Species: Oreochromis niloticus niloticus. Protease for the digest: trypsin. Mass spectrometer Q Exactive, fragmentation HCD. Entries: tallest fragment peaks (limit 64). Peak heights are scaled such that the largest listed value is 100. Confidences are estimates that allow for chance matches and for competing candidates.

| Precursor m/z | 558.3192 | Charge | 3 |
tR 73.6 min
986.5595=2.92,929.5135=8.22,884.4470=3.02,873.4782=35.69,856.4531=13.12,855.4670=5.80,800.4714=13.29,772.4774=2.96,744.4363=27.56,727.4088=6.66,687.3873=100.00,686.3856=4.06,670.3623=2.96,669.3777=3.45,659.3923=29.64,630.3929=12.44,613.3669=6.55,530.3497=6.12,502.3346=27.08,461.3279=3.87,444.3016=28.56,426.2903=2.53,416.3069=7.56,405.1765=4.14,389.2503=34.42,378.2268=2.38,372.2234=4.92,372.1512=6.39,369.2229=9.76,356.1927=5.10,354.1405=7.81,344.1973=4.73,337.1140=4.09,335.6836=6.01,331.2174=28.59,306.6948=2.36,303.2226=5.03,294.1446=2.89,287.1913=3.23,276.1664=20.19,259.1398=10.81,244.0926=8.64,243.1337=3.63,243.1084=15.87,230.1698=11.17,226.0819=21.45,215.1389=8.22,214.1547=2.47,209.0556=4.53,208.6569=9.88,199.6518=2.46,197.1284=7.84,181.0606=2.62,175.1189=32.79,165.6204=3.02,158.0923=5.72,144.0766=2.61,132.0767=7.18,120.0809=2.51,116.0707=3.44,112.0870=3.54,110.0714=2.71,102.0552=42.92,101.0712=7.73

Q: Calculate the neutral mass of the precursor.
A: A neutral mass of 1671.936 Da follows from (m/z − 1.00728) × 3.

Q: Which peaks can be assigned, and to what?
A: {"175.1189": "y1 +R", "276.1664": "y2 +T", "389.2503": "y3 +L", "502.3346": "y4 +I", "630.3929": "y5 +Q", "744.4363": "y6 +N", "873.4782": "y7 +E", "986.5595": "y8 +I", "331.2174": "b1 +[+229.1629]-T", "444.3016": "b2 +I", "687.3873": "b4 +NE", "800.4714": "b5 +I", "929.5135": "b6 +E", "158.0923": "y1-NH3", "259.1398": "y2-NH3", "372.2234": "y3-NH3", "613.3669": "y5-NH3", "306.6948": "y5-H2O(2+)", "727.4088": "y6-NH3", "855.4670": "y7-H2O", "856.4531": "y7-NH3", "426.2903": "b2-H2O", "669.3777": "b4-H2O", "670.3623": "b4-NH3", "303.2226": "a1", "416.3069": "a2", "530.3497": "a3", "659.3923": "a4", "772.4774": "a5", "197.1284": "LT-H2O internal", "215.1389": "LT internal", "226.0819": "NE-H2O internal", "243.1084": "NQ internal", "243.1337": "EI internal", "244.0926": "NE internal", "354.1405": "ENQ-H2O internal", "356.1927": "NQI internal", "372.1512": "ENQ internal", "101.0712": "imm Q", "102.0552": "imm E", "112.0870": "imm R-NH3", "230.1698": "whole tag"}

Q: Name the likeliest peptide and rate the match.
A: [+229.1629]-TINEIENQILTR
Posterior probability: 0.99

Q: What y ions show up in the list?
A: y1, y2, y3, y4, y5, y6, y7 and y8.

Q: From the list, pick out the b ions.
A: b1, b2, b4, b5 and b6.